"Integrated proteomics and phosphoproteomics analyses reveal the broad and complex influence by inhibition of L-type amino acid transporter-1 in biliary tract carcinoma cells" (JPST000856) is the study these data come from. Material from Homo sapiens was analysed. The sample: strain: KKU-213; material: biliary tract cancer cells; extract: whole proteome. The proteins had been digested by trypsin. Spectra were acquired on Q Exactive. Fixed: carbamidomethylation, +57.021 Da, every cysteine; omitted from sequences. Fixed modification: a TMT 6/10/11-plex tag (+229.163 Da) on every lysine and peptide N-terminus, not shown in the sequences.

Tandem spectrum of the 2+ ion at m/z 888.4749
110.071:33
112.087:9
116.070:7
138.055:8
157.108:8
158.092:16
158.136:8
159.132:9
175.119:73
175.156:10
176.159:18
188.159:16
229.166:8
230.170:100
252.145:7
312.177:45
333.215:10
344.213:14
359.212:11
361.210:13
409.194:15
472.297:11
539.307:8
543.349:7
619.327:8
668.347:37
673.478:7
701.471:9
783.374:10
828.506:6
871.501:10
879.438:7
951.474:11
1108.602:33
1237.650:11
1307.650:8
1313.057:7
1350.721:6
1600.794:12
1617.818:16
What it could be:
* NKYEDEINHR [99%]
Modifications: only the fixed ones
Share of listed intensity explained: 67%
Backbone bonds with an ion: 8 of 9
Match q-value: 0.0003
From protein: Keratin, type II cytoskeletal 7 (KRT7, P08729)
Protein's organism: Homo sapiens
Neutral mass: 1774.935 Da
Residues whose order the peaks leave open: Y3-E4
Peak labels:
ion	m/z
y1	175.119
y2	312.177
y4	539.307
y5	668.347
y6	783.374
b1	344.213
b2	701.471
b5	1108.602
b6	1237.650
b6^2	619.327
b7	1350.721
y1-H2O	157.108
y1-NH3	158.092
y3-NH3	409.194
a2	673.478
immonium H	110.071
immonium R-NH3	112.087
whole tag	230.170